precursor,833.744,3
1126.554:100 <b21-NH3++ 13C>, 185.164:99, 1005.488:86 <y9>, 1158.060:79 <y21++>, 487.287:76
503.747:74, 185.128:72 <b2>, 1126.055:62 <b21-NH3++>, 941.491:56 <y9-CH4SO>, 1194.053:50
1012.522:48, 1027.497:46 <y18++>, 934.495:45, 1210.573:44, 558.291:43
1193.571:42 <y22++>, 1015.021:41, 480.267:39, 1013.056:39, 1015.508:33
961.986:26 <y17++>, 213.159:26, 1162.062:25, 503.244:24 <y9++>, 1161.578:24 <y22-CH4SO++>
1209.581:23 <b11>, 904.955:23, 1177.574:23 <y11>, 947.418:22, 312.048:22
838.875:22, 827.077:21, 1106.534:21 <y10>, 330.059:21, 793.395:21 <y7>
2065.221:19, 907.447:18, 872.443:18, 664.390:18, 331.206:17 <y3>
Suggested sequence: IAGGFMDFDRVIATPDMM(ox)ALVGR, probability 50%; alternatively IAGGFMDFDRVIATPDM(ox)MALVGR, probability 40%
The peaks do not settle the modification site.
From protein: Large ribosomal subunit protein uL1 (rplA, B8H0P3)
Residues: 102-124
Neutral mass: 2498.210 Da

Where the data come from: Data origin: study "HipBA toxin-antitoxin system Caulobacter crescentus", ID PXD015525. The sample was obtained from Caulobacter vibrioides NA1000. Experimental condition: strain: NA1000; material: cells; genotype: wild type; time: exponential phase; medium: PYE; extract: SCX fraction, IMAC phosphopeptide enrichment. Digestion enzyme: trypsin. Spectra were acquired by HCD fragmentation; the instrument was Q Exactive.